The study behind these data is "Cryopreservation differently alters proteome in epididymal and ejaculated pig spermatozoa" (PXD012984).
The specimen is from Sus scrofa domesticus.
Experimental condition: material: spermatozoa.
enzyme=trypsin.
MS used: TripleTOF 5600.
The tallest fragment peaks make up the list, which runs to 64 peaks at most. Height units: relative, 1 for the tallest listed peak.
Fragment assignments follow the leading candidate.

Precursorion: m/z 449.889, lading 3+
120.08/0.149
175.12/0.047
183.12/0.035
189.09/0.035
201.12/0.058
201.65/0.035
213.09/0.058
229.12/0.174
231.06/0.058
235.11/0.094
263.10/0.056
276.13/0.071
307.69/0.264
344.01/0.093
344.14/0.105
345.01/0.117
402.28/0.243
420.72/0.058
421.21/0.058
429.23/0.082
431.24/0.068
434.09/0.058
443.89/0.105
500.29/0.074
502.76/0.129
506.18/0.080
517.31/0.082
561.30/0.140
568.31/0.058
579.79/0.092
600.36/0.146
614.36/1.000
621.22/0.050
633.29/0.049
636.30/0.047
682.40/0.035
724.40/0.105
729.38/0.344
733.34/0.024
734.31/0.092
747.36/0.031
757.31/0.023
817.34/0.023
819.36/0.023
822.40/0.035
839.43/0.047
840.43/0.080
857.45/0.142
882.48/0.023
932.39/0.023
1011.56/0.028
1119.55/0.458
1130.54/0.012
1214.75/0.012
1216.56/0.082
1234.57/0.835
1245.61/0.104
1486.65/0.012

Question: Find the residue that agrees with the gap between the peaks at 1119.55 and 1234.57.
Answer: Observed difference: 115.02. Matching residue: aspartate (D). Residue mass: 115.03.

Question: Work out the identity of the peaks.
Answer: {"614.36": "y(5)", "1234.57": "y(10)", "1119.55": "y(9)", "729.38": "y(6)", "307.69": "y(5)++", "402.28": "y(3)", "229.12": "b(2)", "120.08": "F immonium", "857.45": "y(7)", "502.76": "y(8)++", "344.14": "b(3)", "443.89": "prec-H2O+++", "734.31": "b(6)", "429.23": "y(7)++", "517.31": "y(4)", "1216.56": "y(10)-H2O", "840.43": "y(7)-NH3", "500.29": "y(4)-NH3", "276.13": "FQ internal", "201.12": "a(2)", "213.09": "DP internal", "231.06": "DD internal", "420.72": "y(7)-NH3++", "175.12": "y(1)", "839.43": "y(7)-H2O", "201.65": "y(3)++"}

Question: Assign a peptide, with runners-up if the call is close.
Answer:
- IDDFQDPDVKR (prob. 99%)